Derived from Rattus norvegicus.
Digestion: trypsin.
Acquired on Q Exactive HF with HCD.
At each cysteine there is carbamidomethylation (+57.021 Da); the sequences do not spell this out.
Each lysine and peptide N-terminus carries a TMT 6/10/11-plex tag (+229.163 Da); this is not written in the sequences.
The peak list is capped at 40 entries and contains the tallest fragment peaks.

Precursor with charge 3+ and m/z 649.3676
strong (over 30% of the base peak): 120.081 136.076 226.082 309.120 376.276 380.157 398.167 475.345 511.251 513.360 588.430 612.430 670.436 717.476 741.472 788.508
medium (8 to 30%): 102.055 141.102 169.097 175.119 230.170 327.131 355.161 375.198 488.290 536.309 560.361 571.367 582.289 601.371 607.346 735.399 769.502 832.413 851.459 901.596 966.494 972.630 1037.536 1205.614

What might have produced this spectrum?
GLLVEPAAN[Deamidated]SYLLAER (confidence 99%)

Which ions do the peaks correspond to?
102.055 is immonium E, 136.076 is immonium Y, 175.119 is y1, 230.170 is intact tag, 355.161 is int. PAAN[Deamidated], 375.198 is y3, 488.290 is y4, 513.360 is b3, 601.371 is y5, 612.430 is b4, 741.472 is b5, 851.459 is y7, 966.494 is y8, 1037.536 is y9, 1205.614 is y11

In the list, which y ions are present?
y1, y3, y4, y5, y7, y8, y9 and y11.

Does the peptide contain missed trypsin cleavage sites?
Count: 0.

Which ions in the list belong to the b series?
b3, b4 and b5.

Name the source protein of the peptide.
Protein-glutamine gamma-glutamyltransferase 2 (Tgm2, Q9WVJ6), residues 564 to 579.